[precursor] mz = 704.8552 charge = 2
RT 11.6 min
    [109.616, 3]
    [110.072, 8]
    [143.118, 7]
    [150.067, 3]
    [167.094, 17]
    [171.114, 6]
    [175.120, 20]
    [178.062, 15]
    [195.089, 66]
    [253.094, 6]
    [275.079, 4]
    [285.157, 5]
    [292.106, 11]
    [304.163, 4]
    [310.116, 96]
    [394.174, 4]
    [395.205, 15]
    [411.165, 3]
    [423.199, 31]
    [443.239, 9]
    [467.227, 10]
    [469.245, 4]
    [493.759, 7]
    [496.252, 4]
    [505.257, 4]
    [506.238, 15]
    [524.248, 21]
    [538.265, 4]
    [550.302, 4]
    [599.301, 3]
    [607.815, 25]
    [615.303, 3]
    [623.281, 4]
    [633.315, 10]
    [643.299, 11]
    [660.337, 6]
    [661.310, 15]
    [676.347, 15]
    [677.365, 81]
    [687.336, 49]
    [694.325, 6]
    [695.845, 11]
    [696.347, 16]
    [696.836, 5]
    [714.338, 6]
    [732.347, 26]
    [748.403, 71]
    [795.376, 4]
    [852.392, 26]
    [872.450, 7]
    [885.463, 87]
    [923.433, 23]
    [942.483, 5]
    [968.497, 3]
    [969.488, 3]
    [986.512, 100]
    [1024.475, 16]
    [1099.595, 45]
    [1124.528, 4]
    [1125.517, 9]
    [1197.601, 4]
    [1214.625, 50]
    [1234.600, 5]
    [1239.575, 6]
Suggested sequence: GHDITHAPIYER, 99%
Calculated mass: 1407.6895 Da
Source protein: ABC transporter ATP-binding protein (C3Y92_11285, A0A4P6HKW6)
Order not fixed by the main ion series: P8-I9
Peak annotations:
110.072,imm H
167.094,a2
175.120,y1
195.089,b2
253.094,HD internal
292.106,b3-H2O
304.163,y2
310.116,b3
395.205,a4
423.199,b4
443.239,y7(2+)
467.227,y3
493.759,y8(2+)
496.252,a5
506.238,b5-H2O
524.248,b5
550.302,y9(2+)
599.301,y10-NH3(2+)
607.815,y10(2+)
633.315,a6
643.299,b6-H2O
660.337,y5-NH3
661.310,b6
676.347,y11(2+)
677.365,y5
695.845,precursor-H2O(2+)
696.347,precursor-NH3(2+)
714.338,b7-H2O
732.347,b7
748.403,y6
885.463,y7
942.483,b9
968.497,y8-H2O
969.488,y8-NH3
986.512,y8
1099.595,y9
1197.601,y10-NH3
1214.625,y10
1234.600,b11

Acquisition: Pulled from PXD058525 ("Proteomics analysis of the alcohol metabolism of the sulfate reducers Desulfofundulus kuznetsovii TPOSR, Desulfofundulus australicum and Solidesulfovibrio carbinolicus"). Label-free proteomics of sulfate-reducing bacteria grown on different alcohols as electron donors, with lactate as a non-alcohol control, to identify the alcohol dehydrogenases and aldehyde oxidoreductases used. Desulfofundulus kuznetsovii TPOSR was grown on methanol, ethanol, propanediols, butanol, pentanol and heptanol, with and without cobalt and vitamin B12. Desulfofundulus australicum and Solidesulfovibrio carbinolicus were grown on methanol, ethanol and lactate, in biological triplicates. Sample conditions: material: cells; genotype: wild type; treatment: electron donor: ethanol; dose: 20 mM; medium: sulfate basal medium with cobalt and vitamin B12; time: mid-exponential phase. Digestion: trypsin. How were the spectra acquired? On Orbitrap Exploris 480, using HCD.